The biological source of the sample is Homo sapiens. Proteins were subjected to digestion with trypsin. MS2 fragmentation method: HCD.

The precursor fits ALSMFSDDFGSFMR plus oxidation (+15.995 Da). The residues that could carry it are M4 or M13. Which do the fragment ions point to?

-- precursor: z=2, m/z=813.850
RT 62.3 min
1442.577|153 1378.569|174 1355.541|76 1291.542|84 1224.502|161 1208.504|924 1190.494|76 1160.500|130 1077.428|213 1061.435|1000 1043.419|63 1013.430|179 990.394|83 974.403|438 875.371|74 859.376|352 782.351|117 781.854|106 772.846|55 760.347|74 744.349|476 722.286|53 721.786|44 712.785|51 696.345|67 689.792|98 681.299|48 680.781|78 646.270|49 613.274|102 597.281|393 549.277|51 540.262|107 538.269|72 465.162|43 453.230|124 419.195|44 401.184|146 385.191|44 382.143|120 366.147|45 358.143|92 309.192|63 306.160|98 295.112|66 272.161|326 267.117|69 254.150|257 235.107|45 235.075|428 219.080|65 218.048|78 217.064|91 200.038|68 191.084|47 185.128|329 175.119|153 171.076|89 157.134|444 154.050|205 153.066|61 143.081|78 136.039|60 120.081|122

On the basis of y6 at 744.349, y9 at 1061.435 and y10 at 1208.504, the site that fits is M4, not M13. The site is M4, that is, ALSM[Oxidation]FSDDFGSFMR.

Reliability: secure, 99%
Labelled peaks: 120.081 (F immonium), 157.134 (a2), 175.119 (y1), 185.128 (b2), 217.064 (internal SM[Oxidation]-H2O), 235.075 (internal SM[Oxidation]), 235.107 (internal FS), 254.150 (b3-H2O), 267.117 (internal M[Oxidation]F-CO), 272.161 (b3), 295.112 (internal M[Oxidation]F), 306.160 (y2), 366.147 (internal SFM), 382.143 (internal SM[Oxidation]F), 401.184 (b4-H2O), 419.195 (b4), 453.230 (y3), 465.162 (internal FSDD), 540.262 (y4), 597.281 (y5), 689.792 (y12-CH4SO++), 712.785 (y12-H2O++), 721.786 (y12++), 722.286 (y12++ isotope), 744.349 (y6), 781.854 (parent-CH4SO++), 782.351 (parent-CH4SO++ isotope), 859.376 (y7), 974.403 (y8), 1043.419 (y9-H2O), 1061.435 (y9), 1190.494 (y10-H2O), 1208.504 (y10), 1291.542 (y11-CH4SO), 1355.541 (y11), 1378.569 (y12-CH4SO), 1442.577 (y12)